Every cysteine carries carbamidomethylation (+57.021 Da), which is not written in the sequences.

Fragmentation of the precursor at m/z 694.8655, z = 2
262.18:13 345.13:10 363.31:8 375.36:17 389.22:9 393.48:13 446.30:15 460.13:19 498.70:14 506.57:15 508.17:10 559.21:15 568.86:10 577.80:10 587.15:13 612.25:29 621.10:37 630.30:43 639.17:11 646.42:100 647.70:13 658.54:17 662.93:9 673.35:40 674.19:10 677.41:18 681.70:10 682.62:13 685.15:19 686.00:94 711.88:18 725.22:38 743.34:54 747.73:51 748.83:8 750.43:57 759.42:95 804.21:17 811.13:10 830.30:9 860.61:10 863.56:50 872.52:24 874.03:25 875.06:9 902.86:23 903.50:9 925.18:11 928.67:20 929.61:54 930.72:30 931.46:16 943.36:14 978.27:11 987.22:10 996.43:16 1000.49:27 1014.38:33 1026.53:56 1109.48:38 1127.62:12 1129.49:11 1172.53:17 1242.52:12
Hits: {"DTGDAGLISLADLK": "confident"}
Elemental formula: C59H101N15O23
Bonds covered: 11 of 13
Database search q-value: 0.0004
Measured neutral mass: 1387.716 Da
Order taken from the database: D1-T2, G3-D4
Annotation: {"446.30": "y4", "559.21": "y5 +L", "646.42": "y6 +S", "759.42": "y7 +I", "872.52": "y8 +L", "929.61": "y9 +G", "1000.49": "y10 +A", "1172.53": "y12 +GD", "389.22": "b4", "460.13": "b5 +A", "630.30": "b7 +GL", "743.34": "b8 +I", "830.30": "b9 +S", "943.36": "b10 +L", "1014.38": "b11 +A", "1129.49": "b12 +D", "1242.52": "b13 +L", "612.25": "b7-H2O", "996.43": "b11-H2O", "686.00": "precursor-H2O++", "930.72": "y9 isotope"}

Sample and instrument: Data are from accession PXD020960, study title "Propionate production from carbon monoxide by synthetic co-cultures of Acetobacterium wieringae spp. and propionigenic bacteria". The study covers Acetobacterium wieringae and Anaerotignum neopropionicum DSM 3847. Digest: trypsin. Acquired on LTQ Orbitrap with CID. Fragment m/z values are accurate only to about 0.5.